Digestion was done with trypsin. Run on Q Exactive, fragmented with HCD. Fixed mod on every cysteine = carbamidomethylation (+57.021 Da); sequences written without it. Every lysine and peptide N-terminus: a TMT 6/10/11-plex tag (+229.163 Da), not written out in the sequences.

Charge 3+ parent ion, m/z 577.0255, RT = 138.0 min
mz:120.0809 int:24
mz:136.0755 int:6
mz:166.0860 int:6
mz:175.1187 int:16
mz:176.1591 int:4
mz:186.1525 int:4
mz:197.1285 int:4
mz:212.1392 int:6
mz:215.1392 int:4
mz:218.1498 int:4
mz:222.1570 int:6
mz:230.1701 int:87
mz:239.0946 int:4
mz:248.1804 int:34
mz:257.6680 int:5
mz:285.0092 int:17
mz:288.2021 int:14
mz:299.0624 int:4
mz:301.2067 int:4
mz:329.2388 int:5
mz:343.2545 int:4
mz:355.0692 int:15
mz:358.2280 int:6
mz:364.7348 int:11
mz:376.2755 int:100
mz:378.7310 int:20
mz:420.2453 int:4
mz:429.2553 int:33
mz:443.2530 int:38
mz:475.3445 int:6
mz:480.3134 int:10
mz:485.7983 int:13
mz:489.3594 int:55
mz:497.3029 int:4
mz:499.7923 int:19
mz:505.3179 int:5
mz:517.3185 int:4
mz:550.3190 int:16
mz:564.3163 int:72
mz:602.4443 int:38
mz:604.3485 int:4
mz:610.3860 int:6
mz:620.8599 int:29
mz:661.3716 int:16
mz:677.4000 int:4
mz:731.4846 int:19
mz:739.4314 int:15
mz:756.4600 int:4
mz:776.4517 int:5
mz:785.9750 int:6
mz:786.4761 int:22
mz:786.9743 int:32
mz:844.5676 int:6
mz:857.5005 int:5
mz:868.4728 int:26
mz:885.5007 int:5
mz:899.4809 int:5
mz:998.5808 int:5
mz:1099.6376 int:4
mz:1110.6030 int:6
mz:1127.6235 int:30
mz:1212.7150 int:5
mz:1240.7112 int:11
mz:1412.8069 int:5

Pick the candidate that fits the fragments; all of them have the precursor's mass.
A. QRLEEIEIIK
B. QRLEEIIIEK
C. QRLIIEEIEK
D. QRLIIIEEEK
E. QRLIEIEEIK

A, i.e. QRLEEIEIIK. For the b and y ions, the match counts are 18 for A, 13 for B, 5 for C, 5 for D and 7 for E.

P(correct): 0.99
What each peak is: cleaved tag 230.17, b2 2+ 257.67, b1 358.23, y1 376.28, b4 2+ 378.73, b5 2+ 443.25, y2 489.36, b2-NH3 497.30, b6 2+ 499.79, b7 2+ 564.32, y3 602.44, b3-NH3 610.39, b8 2+ 620.86, b9 2+ 677.40, y4 731.48, b4-NH3 739.43, b4 756.46, y5 844.57, a5 857.50, b5-NH3 868.47, b5 885.50, b6 998.58, a7 1099.64, b7-NH3 1110.60, b7 1127.62, a8 1212.72, b8 1240.71